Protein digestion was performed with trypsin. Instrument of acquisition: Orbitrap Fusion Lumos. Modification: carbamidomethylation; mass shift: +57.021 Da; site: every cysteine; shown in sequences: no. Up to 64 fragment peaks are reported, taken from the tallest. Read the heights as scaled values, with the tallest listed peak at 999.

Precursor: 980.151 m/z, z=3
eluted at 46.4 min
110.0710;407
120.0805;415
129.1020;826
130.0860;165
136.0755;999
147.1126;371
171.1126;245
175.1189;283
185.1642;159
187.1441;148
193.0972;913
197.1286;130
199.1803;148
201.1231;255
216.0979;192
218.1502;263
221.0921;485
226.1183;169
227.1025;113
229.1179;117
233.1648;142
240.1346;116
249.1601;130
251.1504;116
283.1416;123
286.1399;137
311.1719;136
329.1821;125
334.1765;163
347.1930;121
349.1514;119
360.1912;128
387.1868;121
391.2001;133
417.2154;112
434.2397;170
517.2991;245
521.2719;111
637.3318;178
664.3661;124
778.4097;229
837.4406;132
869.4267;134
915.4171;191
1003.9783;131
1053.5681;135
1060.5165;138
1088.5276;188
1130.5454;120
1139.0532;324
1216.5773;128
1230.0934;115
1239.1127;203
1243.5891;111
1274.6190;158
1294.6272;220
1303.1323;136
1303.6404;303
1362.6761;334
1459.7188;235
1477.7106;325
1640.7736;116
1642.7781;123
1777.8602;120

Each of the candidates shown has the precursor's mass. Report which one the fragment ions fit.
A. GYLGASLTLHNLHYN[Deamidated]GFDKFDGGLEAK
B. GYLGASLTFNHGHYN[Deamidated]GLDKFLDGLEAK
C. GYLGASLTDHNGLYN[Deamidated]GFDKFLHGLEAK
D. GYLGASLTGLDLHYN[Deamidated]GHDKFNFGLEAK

D, which is GYLGASLTGLDLHYN[Deamidated]GHDKFNFGLEAK. Totals of matched b and y ions: 12 for A, 13 for B, 12 for C and 18 for D.

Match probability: 98%
Peak labels:
147.1126: y1
218.1502: y2
347.1930: y3
517.2991: y5
664.3661: y6
778.4097: y7
1053.5681: y9
1362.6761: y12
1477.7106: y13
1640.7736: y14
1088.5276: y19²⁺
1139.0532: y20²⁺
1239.1127: y22²⁺
1274.6190: y23²⁺
1303.1323: y24²⁺
221.0921: b2
334.1765: b3
391.2001: b4
129.1020: y1-H2O
130.0860: y1-NH3
201.1231: y2-NH3
329.1821: y3-H2O
1130.5454: y20-NH3²⁺
1230.0934: y22-H2O²⁺
1294.6272: y24-NH3²⁺
193.0972: a2
171.1126: int(LG)
216.0979: int(GAS)
229.1179: int(LD)
251.1504: int(LH)
286.1399: int(GLD)
387.1868: int(TGLD)
110.0710: imm H
120.0805: imm F
136.0755: imm Y
1303.6404: y24²⁺ 13C